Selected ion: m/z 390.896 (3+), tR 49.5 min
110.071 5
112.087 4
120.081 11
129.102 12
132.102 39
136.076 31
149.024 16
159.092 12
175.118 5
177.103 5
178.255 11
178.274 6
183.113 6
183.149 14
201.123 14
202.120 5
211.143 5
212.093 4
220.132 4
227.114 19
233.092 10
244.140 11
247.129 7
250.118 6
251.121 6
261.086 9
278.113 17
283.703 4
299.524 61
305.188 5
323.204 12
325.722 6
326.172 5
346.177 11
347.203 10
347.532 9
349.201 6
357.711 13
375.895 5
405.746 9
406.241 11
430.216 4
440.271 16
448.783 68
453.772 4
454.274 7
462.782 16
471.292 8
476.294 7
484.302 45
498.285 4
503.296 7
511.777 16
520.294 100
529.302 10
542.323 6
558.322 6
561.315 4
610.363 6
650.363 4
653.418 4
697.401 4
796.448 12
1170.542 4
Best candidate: SRWKRPIDL
P(correct): 0.99
Alternative assignments: none
Formula: C53H87N17O13
Calculated monoisotopic mass: 1169.6669 Da
Matched intensity: 35%
Bond coverage: 8 of 8
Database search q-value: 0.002
Source protein: Glutamate receptor ionotropic, NMDA 2D (GRIN2D, O15399)
Protein positions: 797-805
Order taken from the database: none
Labelled peaks:
520.294 b8++
132.102 y1
227.114 b2-NH3
511.777 b8-NH3++
462.782 b7++
357.711 b5++
159.092 W immonium
406.241 b6++
244.140 b2
247.129 y2
454.274 b7-NH3++
349.201 b5-NH3++
542.323 y8++
558.322 b4
326.172 internal PID
112.087 R-NH3 immonium
453.772 b7-H2O++
697.401 b5-NH3
430.216 b3

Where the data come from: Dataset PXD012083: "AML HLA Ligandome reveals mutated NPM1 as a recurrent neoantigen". Sample organism: Homo sapiens. The study profiles HLA class I and class II (HLA-DR) ligandomes of primary acute myeloid leukemia tumor samples and two AML cell lines to look for endogenous neoantigens from recurrent shared mutations such as NPM1. Thirteen patient PBMC samples were each measured three times with complementary acquisition methods on an Orbitrap Elite, and the cell lines were measured on a Fusion Lumos. The sample: clinical group: acute myeloid leukemia; extract: HLA-bound peptides (immunoprecipitation). Undigested sample; no protease applied. MS/MS fragmentation: HCD.